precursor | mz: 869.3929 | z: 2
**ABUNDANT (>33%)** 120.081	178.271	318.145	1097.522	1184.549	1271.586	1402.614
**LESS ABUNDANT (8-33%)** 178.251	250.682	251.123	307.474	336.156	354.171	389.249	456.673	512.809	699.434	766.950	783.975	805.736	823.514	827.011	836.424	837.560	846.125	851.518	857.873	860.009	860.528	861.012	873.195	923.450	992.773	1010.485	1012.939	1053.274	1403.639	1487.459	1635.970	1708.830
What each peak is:
y3 +LTR	389.25
y7	836.42
y8 +S	923.45
y9 +S	1010.49
y10 +S	1097.52
y11 +S	1184.55
y12 +S	1271.59
y13 +M	1402.61
b3 +TSF	336.16
b3-H2O	318.15
imm. F	120.08
Sequence: TSFMSSSSSSSSWLTR
Certainty: confident
Modified residues: none
Share of listed intensity explained: 49%
Backbone bonds with an ion: 8 of 15
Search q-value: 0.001
Precursor neutral mass: 1736.771 Da

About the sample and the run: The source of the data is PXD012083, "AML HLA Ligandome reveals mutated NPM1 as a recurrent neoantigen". Material from Homo sapiens was analysed. Sample details: clinical group: acute myeloid leukemia; extract: HLA-bound peptides (immunoprecipitation). Undigested sample; no protease applied. Frag. method: HCD.